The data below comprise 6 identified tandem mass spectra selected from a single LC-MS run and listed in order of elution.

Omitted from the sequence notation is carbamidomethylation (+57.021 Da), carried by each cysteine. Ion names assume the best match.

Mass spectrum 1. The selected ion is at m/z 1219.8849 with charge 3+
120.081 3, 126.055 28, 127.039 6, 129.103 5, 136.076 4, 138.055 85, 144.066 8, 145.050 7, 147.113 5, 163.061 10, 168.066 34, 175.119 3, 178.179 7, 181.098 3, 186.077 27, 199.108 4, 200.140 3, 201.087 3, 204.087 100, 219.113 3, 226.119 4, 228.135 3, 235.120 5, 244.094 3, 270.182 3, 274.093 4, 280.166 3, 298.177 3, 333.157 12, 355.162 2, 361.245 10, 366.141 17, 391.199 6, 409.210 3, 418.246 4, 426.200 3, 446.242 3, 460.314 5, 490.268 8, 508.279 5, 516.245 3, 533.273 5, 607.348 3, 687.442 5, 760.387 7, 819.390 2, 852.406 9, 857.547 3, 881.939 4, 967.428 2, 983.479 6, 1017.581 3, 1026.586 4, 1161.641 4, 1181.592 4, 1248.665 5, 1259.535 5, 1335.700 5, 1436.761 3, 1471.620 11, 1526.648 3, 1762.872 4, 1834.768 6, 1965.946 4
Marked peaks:
mz,ion
175.12,y1 +R
852.41,y7
967.43,y8 +D
1259.54,y10 +YE
1471.62,y12 +PD
1834.77,y15 +PHE
409.21,b4
508.28,b5 +V
607.35,b6 +V
391.20,b4-H2O
490.27,b5-H2O
280.17,a3
136.08,Imm-Y
Suggested sequence: (pyro)-QVPTVVIECDDNKENVPHEPDYEDSPCLYGR
Confidence: 0.90
Chemical formula: C156H233N41O57S2
Precursor error: +8.0 ppm
Matched intensity: 12%
Cleavages seen: 9 of 30
Species: Mus musculus

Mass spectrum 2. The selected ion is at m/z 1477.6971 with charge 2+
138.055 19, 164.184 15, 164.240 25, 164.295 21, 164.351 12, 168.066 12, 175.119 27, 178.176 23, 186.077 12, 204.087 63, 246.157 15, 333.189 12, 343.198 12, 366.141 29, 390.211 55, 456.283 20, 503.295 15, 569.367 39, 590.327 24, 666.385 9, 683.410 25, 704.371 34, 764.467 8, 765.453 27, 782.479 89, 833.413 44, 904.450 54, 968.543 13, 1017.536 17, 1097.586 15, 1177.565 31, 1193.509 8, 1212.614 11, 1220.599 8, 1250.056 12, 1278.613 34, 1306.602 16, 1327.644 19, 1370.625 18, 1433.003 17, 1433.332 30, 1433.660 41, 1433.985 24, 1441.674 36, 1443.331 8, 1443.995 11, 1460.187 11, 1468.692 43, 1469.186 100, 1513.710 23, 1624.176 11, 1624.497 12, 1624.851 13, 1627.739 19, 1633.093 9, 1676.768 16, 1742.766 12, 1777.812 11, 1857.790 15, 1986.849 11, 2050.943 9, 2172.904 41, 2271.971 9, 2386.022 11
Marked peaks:
mz,ion
175.12,y1 +R
246.16,y2 +A
333.19,y3 +S
390.21,y4 +G
503.30,y5 +L
590.33,y6 +S
704.37,y7 +N
833.41,y8 +E
904.45,y9 +A
1017.54,y10 +L
1177.57,y11 +C
1278.61,y12 +T
1441.67,y13 +Y
1627.74,y15 +GE
1742.77,y16 +D
1857.79,y17 +D
1986.85,y18 +E
2172.90,y20 +GE
2271.97,y21 +V
2386.02,y22 +N
1193.51,y22²⁺
1250.06,y23²⁺ +L
1306.60,y24²⁺ +L
1370.63,y25²⁺ +Q
343.20,b3 +TLQ
456.28,b4 +L
569.37,b5 +L
683.41,b6 +N
782.48,b7 +V
968.54,b9 +GE
1097.59,b10 +E
1212.61,b11 +D
1327.64,b12 +D
1513.71,b14 +GE
1676.77,b15 +Y
1777.81,b16 +T
2050.94,b18 +CL
666.39,b6-NH3
764.47,b7-H2O
765.45,b7-NH3
1468.69,parent-H2O²⁺
1469.19,parent-NH3²⁺
Suggested sequence: TLQLLNVGEEDDGEYTCLAENSLGSAR
Confidence: 0.99
Chemical formula: C122H196N34O49S
Precursor error: +6.3 ppm
Matched intensity: 71%
Cleavages seen: 23 of 26

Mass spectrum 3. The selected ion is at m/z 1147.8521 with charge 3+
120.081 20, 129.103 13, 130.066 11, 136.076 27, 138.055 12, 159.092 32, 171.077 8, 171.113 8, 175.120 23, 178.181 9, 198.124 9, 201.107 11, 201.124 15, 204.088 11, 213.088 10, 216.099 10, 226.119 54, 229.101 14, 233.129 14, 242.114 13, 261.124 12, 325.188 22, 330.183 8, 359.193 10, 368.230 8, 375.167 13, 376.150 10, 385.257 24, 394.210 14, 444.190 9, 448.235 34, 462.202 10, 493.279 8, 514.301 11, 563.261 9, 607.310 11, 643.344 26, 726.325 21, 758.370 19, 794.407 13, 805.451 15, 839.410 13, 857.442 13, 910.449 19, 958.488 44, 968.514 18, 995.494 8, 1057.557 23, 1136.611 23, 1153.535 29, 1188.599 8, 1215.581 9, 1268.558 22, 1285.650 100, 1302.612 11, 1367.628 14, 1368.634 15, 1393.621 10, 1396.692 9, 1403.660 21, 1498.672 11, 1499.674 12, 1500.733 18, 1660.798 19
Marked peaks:
mz,ion
175.12,y1 +R
385.26,y3 +PL
514.30,y4 +E
643.34,y5 +E
758.37,y6 +D
857.44,y7 +V
958.49,y8 +T
1057.56,y9 +V
1188.60,y10 +M
1285.65,y11 +P
1500.73,y13 +SQ
368.23,y3-NH3
1396.69,y12-NH3
216.10,internal SGA
359.19,internal SAVT
444.19,internal SQPM
120.08,Imm-F
159.09,Imm-W
Suggested sequence: SDGGSGADWSAVTSSQFDWSQPMVTVDEEPLR
Confidence: 0.90
Chemical formula: C147H217N39O55S
Precursor error: +7.0 ppm
Matched intensity: 37%
Cleavages seen: 11 of 31
Species: Mus musculus
Looks chimeric with: LSFTSVGSITSGYSQSSQVFGR (2+, m/z 1148.07): b2 201.12, y9 995.49, y11 1215.58, y12 1302.61, y13 1403.66, y16 1660.80

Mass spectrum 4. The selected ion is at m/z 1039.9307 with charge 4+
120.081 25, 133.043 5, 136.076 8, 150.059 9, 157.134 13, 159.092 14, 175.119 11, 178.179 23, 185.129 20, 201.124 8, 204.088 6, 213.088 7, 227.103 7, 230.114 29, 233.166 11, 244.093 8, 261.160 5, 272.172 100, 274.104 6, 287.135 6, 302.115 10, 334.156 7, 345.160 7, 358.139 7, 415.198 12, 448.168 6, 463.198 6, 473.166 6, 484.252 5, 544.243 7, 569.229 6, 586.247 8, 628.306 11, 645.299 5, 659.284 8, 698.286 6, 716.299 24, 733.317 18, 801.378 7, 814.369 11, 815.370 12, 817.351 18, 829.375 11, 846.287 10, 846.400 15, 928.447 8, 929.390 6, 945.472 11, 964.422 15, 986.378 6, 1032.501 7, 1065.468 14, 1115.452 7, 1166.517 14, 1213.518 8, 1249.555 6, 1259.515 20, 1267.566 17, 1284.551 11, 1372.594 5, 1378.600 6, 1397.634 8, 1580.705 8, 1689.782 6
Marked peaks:
mz,ion
175.12,y1 +R
272.17,y2 +P
484.25,y4 +PD
628.31,y6 +GS
814.37,y8 +GE
929.39,y9 +D
1115.45,y11 +GE
1259.52,y13 +GS
1372.59,y14 +L
185.13,b2 +AL
157.13,a2
244.09,internal GEG
274.10,internal SGE
120.08,Imm-F
Suggested sequence: ALVPEMEDEDEEDDSEDAINEFDFLGSGEDGEGSPDPR
Confidence: 0.90
Chemical formula: C171H250N42O77S
Precursor error: +6.7 ppm
Matched intensity: 33%
Cleavages seen: 10 of 37
Species: Mus musculus

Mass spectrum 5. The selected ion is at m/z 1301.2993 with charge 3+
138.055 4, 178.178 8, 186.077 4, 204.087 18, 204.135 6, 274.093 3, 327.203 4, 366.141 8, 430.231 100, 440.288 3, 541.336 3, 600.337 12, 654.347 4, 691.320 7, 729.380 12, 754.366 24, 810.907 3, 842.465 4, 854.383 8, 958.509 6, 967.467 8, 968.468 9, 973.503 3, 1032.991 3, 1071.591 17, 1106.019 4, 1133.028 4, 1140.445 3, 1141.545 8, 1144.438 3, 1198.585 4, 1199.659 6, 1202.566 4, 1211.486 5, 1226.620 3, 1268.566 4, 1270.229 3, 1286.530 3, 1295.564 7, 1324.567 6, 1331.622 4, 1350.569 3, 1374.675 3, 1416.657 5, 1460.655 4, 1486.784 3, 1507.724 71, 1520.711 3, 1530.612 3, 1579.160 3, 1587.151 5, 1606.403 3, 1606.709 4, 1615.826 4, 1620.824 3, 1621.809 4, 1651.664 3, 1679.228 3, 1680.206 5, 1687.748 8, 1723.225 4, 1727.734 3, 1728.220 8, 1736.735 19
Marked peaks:
mz,ion
691.32,y6
854.38,y7 +Y
967.47,y8 +I
1507.72,y13
754.37,y13²⁺
810.91,y14²⁺ +I
327.20,b3 +NVI
440.29,b4 +L
541.34,b5 +T
958.51,b9
1071.59,b10 +I
1520.71,y27-NH3²⁺
654.35,internal PENTVI
968.47,y8 M+1
Suggested sequence: NVILTSGCIIGACCSLNTFEAIPENTVIYGADCLR
Confidence: 0.90
Chemical formula: C166H269N45O55S4
Precursor error: +6.2 ppm
Matched intensity: 32%
Cleavages seen: 10 of 34
Species: Mus musculus

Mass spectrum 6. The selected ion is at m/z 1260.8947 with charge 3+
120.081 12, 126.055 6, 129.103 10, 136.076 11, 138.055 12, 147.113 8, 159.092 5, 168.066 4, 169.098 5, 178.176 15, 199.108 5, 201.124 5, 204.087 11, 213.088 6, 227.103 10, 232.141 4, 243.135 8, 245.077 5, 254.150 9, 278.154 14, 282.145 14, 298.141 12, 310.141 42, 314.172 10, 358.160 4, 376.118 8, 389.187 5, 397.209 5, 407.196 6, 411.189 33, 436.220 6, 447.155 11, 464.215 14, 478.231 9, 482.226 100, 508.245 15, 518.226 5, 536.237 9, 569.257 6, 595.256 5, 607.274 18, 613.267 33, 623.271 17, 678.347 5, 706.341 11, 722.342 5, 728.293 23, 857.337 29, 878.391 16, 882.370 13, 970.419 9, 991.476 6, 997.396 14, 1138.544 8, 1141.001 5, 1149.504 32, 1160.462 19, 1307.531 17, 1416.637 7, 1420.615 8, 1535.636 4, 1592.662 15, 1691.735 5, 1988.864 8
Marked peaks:
mz,ion
147.11,y1 +K
278.15,y2 +M
407.20,y3 +E
508.25,y4 +T
623.27,y5 +D
722.34,y6 +V
882.37,y7 +C
997.40,y8 +D
1160.46,y9 +Y
1307.53,y10 +F
1420.62,y11 +L
1535.64,y12 +D
1592.66,y13 +G
1691.74,y14 +V
1988.86,y17 +PAE
1149.50,y20²⁺ +PPD
282.15,b3 +(pyro)-QGL
411.19,b4 +E
482.23,b5 +A
613.27,b6 +M
728.29,b7 +D
857.34,b8 +E
970.42,b9 +I
129.10,y1-H2O
389.19,y3-H2O
464.22,b5-H2O
595.26,b6-H2O
254.15,a3
169.10,internal PA
199.11,internal PE-CO
201.12,internal LS
213.09,internal PD
227.10,internal PE
243.14,internal LE
245.08,internal DE
298.14,internal PAE
310.14,internal PPD
314.17,internal LEA
358.16,internal DEI
376.12,internal MDE
397.21,internal PAEV
447.16,internal EAMD
478.23,internal PPDPA
536.24,internal PEPPD
569.26,internal PAEVGD
607.27,internal PPDPAE
120.08,Imm-F
136.08,Imm-Y
Suggested sequence: (pyro)-QGLEAMDEILSSPEPPDPAEVGDLFYDCVDTEMK
Confidence: 0.99
Chemical formula: C163H246N36O61S3
Precursor error: +5.5 ppm
Matched intensity: 85%
Cleavages seen: 23 of 33
Species: Mus musculus

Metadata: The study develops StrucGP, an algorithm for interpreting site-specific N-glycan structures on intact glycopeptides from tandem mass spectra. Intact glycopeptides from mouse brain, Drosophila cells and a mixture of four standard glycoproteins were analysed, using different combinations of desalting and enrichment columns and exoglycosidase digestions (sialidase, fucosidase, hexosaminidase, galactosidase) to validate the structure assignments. Proteins reduced (DTT), alkylated (iodoacetamide), trypsin digested twice, desalted on C18/HLB; intact glycopeptides enriched by Oasis MAX and/or ZIC-HILIC in different orders; some treated with exoglycosidases; LC-MS/MS on Orbitrap Fusion Lumos with stepped collision energy. The sample: organism: Mus musculus; material: brain; treatment: untreated; extract: MAX glycopeptide enrichment. Peptides were produced with trypsin as the protease. Instrument and fragmentation method: Orbitrap Fusion Lumos, HCD.